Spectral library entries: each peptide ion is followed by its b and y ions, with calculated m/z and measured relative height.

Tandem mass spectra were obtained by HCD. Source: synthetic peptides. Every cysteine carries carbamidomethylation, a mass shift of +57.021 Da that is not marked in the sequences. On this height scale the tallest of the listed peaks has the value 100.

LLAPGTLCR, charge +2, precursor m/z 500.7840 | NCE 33
175.12 16 y1
227.18 76 b2
298.21 7 b3
335.15 4 y2
352.18 70 y6^2
387.70 6 y7^2
448.23 5 y3
549.28 10 y4
606.30 39 y5
703.36 100 y6
774.39 50 y7
887.48 6 y8

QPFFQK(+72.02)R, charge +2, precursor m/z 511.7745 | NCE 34
175.12 22 y1
226.12 2 b2
325.68 4 y4^2
373.19 1 b3
375.24 28 y2
399.22 2 y5^2
447.75 3 y6^2
503.29 40 y3
520.26 1 b4
650.36 65 y4
797.43 100 y5
848.43 3 b6
894.48 7 y6

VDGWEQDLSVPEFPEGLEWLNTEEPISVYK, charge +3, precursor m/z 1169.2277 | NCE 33
147.11 35 y1
310.18 36 y2
496.28 36 y4
706.41 100 y6
830.33 22 b7
835.46 38 y7
964.50 21 y8
1002.50 19 y17^2
1065.55 22 y9
1179.59 52 y10
1292.67 23 y11
1355.61 16 b12
1478.75 24 y12
1524.74 41 y26^2
1607.80 29 y13

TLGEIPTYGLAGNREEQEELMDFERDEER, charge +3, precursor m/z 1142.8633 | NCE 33
175.12 51 y1
215.14 72 b2
272.16 41 b3
304.16 56 y2
352.67 16 y5^2
401.20 100 b4
433.20 52 y3
490.73 98 y7^2
514.29 11 b5
548.23 16 y4
548.24 16 y8^2
670.30 13 y10^2
734.82 11 y11^2
927.89 6 y14^2
980.44 19 y7
1226.51 5 y9
1362.13 8 b24^2
1457.15 56 y24^2
1497.69 19 b26^2
1562.21 14 b27^2
1606.73 6 y27^2
1626.74 11 b28^2

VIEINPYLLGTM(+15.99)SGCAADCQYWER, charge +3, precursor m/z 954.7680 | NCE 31
175.12 77 y1
213.16 100 b2
304.16 54 y2
342.20 94 b3
455.29 13 b4
490.24 42 y3
569.33 29 b5
653.30 43 y4
666.38 4 b6
781.36 44 y5
829.45 22 b7
904.35 3 y15^2
942.53 5 b8
1204.51 12 y20^2
1213.68 2 b11

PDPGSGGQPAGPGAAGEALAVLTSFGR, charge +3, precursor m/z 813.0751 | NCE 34
175.12 21 y1
213.09 10 b2
232.14 7 y2
367.16 5 b4
379.21 14 y3
454.19 5 b5
466.24 31 y4
511.21 7 b6
567.29 58 y5
568.24 7 b7
680.37 60 y6
696.29 100 b8
779.44 62 y7
850.48 73 y8
864.38 28 b10
871.47 6 y19^2
921.41 25 b11
963.56 39 y9
1034.60 31 y10
1075.48 12 b13
1146.52 15 b14
1163.64 11 y11
1217.55 10 b15
1220.66 31 y12
1291.70 11 y13
1474.66 15 b18

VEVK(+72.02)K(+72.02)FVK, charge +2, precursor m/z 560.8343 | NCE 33
147.11 21 y1
229.12 25 b2
246.18 11 y2
328.19 2 b3
393.25 9 y3
397.24 15 y5^2
446.78 6 y6^2
593.37 15 y4
728.42 2 b5
793.48 100 y5
875.49 2 b6
892.55 38 y6
1021.59 12 y7